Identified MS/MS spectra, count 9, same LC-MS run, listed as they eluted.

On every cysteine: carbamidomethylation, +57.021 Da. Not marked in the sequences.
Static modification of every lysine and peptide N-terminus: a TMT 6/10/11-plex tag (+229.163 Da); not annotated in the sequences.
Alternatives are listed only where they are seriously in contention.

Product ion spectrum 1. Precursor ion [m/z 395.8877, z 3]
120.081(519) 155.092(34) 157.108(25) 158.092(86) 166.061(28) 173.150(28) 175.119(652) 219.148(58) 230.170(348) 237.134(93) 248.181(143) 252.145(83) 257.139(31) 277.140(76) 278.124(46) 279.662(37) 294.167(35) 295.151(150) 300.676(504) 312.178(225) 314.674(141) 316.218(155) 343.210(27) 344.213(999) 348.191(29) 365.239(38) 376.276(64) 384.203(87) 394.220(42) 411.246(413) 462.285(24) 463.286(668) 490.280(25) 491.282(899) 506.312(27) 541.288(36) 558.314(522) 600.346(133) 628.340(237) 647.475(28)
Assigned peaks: imm(F) = 120.08; y1-H2O = 157.11; y1-NH3 = 158.09; y1 = 175.12; whole tag = 230.17; internal VH = 237.13; y4++ = 279.66; y2-H2O = 294.17; y2-NH3 = 295.15; y2 = 312.18; b3++ = 314.67; a1 = 316.22; b1 = 344.21; y5++ = 348.19; internal HFV = 384.20; y3-NH3 = 394.22; y3 = 411.25; a2 = 463.29; b2 = 491.28; y4-NH3 = 541.29; y4 = 558.31; a3 = 600.35; b3 = 628.34
Match: NFHFVHR (prob. 0.99)
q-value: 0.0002 | Measured neutral mass: 1184.641 Da

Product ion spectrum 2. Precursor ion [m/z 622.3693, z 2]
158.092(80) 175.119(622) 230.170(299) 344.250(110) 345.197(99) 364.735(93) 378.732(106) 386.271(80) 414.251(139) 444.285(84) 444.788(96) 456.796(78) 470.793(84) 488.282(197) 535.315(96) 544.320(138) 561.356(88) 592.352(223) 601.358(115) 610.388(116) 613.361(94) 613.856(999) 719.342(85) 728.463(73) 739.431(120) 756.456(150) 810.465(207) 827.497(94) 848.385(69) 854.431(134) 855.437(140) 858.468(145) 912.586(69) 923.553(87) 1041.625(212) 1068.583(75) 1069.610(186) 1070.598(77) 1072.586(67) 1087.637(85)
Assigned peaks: y1-NH3 = 158.09; y1 = 175.12; whole tag = 230.17; b4++ = 378.73; b1 = 386.27; b5++ = 414.25; b6++ = 470.79; y4 = 488.28; b7++ = 535.32; b3-NH3 = 610.39; precursor-H2O++ = 613.36; precursor-NH3++ = 613.86; a4 = 728.46; b4-NH3 = 739.43; b4 = 756.46; b5-NH3 = 810.47; b5 = 827.50; y7 = 858.47; b6-NH3 = 923.55; a7 = 1041.63; b7 = 1069.61
Match: RLQEALER (prob. 0.90)
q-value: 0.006 | Measured neutral mass: 1242.724 Da

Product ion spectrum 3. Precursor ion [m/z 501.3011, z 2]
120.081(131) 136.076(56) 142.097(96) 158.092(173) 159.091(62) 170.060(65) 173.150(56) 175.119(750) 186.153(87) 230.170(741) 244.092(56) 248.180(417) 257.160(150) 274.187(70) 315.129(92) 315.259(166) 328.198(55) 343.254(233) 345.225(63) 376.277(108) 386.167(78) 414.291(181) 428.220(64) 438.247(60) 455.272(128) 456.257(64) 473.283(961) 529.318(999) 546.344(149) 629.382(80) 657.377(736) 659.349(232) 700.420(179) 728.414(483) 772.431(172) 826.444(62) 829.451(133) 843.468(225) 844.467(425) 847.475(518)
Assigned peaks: y1-NH3 = 158.09; y1 = 175.12; whole tag = 230.17; internal DQ = 244.09; y2-NH3 = 257.16; y2 = 274.19; internal ADQ = 315.13; a1 = 315.26; y3-NH3 = 328.20; b1 = 343.25; y3 = 345.23; internal ADQA = 386.17; b2 = 414.29; y4-H2O = 455.27; y4-NH3 = 456.26; y4 = 473.28; b3 = 529.32; a4 = 629.38; b4 = 657.38; y6 = 659.35; a5 = 700.42; b5 = 728.41
Match: LADQAVR (prob. 0.99)
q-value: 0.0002 | Measured neutral mass: 1000.588 Da

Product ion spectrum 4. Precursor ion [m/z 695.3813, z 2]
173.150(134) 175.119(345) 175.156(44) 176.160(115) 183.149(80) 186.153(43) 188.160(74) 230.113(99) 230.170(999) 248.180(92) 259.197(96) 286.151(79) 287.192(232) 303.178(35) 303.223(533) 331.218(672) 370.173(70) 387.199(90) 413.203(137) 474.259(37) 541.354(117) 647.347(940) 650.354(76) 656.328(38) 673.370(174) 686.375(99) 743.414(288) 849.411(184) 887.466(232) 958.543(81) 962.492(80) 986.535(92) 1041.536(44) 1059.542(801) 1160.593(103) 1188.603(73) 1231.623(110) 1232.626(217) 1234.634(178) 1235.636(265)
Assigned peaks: y1 = 175.12; internal TQ = 230.11; whole tag = 230.17; y2-NH3 = 286.15; y2 = 303.18; a1 = 303.22; b1 = 331.22; y3-NH3 = 387.20; internal PLSD = 413.20; b3 = 541.35; y6 = 647.35; precursor-H2O++ = 686.38; b5 = 743.41; y8 = 849.41; b7 = 887.47; a8 = 958.54; y9 = 962.49; b8 = 986.54; y10-H2O = 1041.54; y10 = 1059.54
Match: TPLSDSGVTQR (prob. 0.99)
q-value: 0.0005 | Measured neutral mass: 1388.748 Da

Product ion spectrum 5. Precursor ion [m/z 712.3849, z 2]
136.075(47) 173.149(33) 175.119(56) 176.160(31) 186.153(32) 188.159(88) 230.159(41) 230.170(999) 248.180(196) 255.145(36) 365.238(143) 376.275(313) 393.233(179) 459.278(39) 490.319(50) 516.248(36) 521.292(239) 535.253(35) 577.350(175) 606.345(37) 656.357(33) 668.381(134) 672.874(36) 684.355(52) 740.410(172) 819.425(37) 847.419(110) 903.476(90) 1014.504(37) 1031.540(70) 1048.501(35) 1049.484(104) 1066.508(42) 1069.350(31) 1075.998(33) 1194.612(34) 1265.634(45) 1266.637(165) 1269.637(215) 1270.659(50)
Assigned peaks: imm(Y) = 136.08; whole tag = 230.17; a1 = 365.24; y1 = 376.28; b1 = 393.23; y2 = 490.32; b2 = 521.29; y3 = 577.35; a3 = 656.36; b3 = 684.36; y4 = 740.41; a4 = 819.43; b4 = 847.42; y5 = 903.48; y6-NH3 = 1014.50; y6 = 1031.54; b6 = 1048.50
Match: YQYYSNK (prob. 0.99)
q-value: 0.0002 | Measured neutral mass: 1422.755 Da

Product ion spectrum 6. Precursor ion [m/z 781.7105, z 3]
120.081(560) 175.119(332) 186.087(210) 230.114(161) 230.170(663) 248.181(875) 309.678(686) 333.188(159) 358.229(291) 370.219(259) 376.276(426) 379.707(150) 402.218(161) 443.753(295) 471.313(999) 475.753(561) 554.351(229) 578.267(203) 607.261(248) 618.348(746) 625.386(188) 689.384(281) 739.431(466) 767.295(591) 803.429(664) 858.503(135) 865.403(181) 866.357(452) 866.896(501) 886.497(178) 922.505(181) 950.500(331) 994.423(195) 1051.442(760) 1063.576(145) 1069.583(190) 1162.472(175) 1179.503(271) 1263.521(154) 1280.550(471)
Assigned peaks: imm(F) = 120.08; y1 = 175.12; internal AN = 186.09; internal TQ = 230.11; whole tag = 230.17; y3 = 333.19; b2 = 358.23; b3 = 471.31; b4-CH4SO = 554.35; y5 = 607.26; b4 = 618.35; b5-CH4SO = 625.39; b5 = 689.38; b6-CH4SO = 739.43; y6 = 767.30; b6 = 803.43; y7 = 866.36; b7-CH4SO = 886.50; a7 = 922.51; b7 = 950.50; y8 = 994.42; y9 = 1051.44; b8 = 1063.58; y10-NH3 = 1162.47; y10 = 1179.50; y11-NH3 = 1263.52; y11 = 1280.55
Match: GALM[+15.9949]ANFLTQGQVCCNGTR (prob. 0.99)
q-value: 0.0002 | Measured neutral mass: 2342.110 Da

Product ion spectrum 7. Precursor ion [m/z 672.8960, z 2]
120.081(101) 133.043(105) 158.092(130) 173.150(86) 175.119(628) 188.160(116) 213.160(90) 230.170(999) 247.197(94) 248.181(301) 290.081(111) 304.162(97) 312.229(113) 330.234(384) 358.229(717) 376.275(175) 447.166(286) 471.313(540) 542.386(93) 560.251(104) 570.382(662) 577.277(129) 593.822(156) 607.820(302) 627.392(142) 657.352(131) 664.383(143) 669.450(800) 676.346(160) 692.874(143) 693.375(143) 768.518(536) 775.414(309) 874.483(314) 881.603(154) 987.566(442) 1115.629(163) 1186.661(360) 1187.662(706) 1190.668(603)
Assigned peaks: imm(C(cam)) = 133.04; y1-NH3 = 158.09; y1 = 175.12; internal LV = 213.16; whole tag = 230.17; internal CE = 290.08; y2 = 304.16; internal LVV = 312.23; a1 = 330.23; b1 = 358.23; y3-NH3 = 447.17; b2 = 471.31; a3 = 542.39; y4-NH3 = 560.25; b3 = 570.38; y4 = 577.28; precursor-NH3++ = 664.38; b4 = 669.45; y5 = 676.35; b5 = 768.52; y6 = 775.41; y7 = 874.48; b6 = 881.60; y8 = 987.57
Match: QLVVVLCER (prob. 0.99)
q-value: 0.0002 | Measured neutral mass: 1343.777 Da

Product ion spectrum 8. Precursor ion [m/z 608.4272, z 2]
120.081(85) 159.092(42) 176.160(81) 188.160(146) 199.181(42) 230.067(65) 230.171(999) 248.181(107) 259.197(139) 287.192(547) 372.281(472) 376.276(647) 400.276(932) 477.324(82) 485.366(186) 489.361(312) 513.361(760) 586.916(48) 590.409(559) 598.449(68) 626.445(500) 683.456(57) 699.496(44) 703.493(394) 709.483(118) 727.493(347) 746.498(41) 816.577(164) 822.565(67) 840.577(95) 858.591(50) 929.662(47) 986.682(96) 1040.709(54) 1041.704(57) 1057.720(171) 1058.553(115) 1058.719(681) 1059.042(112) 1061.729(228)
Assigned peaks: whole tag = 230.17; a1 = 259.20; b1 = 287.19; a2 = 372.28; y1 = 376.28; b2 = 400.28; a3 = 485.37; y2 = 489.36; b3 = 513.36; y3 = 590.41; a4 = 598.45; b4 = 626.45; a5 = 699.50; y4 = 703.49; b5-H2O = 709.48; b5 = 727.49; y5 = 816.58; b6-H2O = 822.57; b6 = 840.58; y6 = 929.66
Match: GLILTLK (prob. 0.99)
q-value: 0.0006 | Measured neutral mass: 1214.840 Da

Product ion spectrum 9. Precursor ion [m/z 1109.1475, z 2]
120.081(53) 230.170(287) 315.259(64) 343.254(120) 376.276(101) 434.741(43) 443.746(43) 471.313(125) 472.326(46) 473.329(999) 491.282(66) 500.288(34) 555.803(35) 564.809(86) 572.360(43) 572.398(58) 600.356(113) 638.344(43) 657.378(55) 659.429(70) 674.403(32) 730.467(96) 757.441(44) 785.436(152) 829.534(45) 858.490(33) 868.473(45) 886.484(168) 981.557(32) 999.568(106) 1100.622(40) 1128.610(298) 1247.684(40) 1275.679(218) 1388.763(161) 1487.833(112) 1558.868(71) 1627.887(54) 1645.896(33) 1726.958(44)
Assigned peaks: imm(F) = 120.08; whole tag = 230.17; a1 = 315.26; b1 = 343.25; y1 = 376.28; b2 = 471.31; y2 = 473.33; a3 = 572.36; y3 = 572.40; b3 = 600.36; b4 = 657.38; y4 = 659.43; y5 = 730.47; a5 = 757.44; b5 = 785.44; y6 = 829.53; a6 = 858.49; b6-H2O = 868.47; b6 = 886.48; b7-H2O = 981.56; b7 = 999.57; a8 = 1100.62; b8 = 1128.61; a9 = 1247.68; b9 = 1275.68; b10 = 1388.76; b11 = 1487.83; b12 = 1558.87; b13-H2O = 1627.89; b13 = 1645.90; b14-H2O = 1726.96
Match: LQEGQTLEFLVASVPK (prob. 0.99)
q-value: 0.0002 | Measured neutral mass: 2216.280 Da

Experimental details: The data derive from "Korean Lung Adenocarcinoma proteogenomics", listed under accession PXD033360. Sample origin: Homo sapiens. The sample: material: lung tissue; clinical group: never-smoker lung adenocarcinoma without EGFR or ALK alteration; extract: tryptic peptides, high-pH reversed-phase fraction, global proteome; fraction: 10. Enzyme used for proteolysis: trypsin. Instrument used: Q Exactive. Fragmentation used: HCD.